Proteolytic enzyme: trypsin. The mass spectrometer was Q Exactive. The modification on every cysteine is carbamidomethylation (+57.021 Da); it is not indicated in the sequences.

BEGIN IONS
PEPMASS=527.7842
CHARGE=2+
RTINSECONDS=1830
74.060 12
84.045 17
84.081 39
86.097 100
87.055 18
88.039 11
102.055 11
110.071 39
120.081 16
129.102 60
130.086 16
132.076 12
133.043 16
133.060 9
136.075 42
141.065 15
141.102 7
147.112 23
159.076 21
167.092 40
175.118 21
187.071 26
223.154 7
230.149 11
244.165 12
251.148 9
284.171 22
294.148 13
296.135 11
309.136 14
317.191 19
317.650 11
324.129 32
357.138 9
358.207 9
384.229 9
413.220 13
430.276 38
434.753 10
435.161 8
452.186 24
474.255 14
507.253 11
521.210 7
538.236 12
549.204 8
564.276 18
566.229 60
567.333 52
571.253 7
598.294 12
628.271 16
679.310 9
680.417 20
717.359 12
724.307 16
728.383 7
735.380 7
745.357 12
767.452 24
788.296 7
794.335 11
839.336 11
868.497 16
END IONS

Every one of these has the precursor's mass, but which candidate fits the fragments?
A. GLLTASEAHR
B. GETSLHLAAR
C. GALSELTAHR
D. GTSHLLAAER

The peptide is GETSLHLAAR (B). The matched b and y ions number 1 for A, 11 for B, 1 for C and 2 for D.

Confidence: 99%
Fragment annotation: 74.060 imm. T | 84.045 imm. E-H2O | 86.097 imm. L/I | 102.055 imm. E | 110.071 imm. H | 159.076 a2 | 175.118 y1 | 187.071 b2 | 284.171 y5^2+ | 317.191 y3 | 357.138 b4-H2O | 384.229 y7^2+ | 430.276 y4 | 434.753 y8^2+ | 567.333 y5 | 680.417 y6 | 767.452 y7 | 868.497 y8